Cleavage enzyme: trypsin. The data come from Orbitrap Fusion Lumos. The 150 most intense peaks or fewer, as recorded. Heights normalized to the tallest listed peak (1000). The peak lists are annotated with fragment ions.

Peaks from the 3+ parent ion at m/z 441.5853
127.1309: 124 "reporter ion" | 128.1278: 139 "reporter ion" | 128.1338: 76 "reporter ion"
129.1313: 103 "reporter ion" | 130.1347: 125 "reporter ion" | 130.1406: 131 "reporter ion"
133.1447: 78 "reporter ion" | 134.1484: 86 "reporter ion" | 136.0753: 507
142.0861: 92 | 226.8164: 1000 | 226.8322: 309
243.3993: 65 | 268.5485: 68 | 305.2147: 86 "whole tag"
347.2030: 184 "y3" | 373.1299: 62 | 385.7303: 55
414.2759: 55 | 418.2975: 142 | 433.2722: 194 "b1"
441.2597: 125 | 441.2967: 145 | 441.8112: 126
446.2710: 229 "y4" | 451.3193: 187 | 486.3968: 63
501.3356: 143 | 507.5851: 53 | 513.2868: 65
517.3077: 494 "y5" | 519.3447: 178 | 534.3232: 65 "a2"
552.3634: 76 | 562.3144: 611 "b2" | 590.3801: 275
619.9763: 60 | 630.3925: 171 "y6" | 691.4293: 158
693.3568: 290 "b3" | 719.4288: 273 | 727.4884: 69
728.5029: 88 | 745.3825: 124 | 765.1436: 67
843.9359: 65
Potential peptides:
1. (tmtpro)-QEMLAVATR	near certain
Molecular formula: C50[13C]7H100N14[15N]2O17S; Error: -0.6 ppm; Backbone bonds with an ion: 6 of 8; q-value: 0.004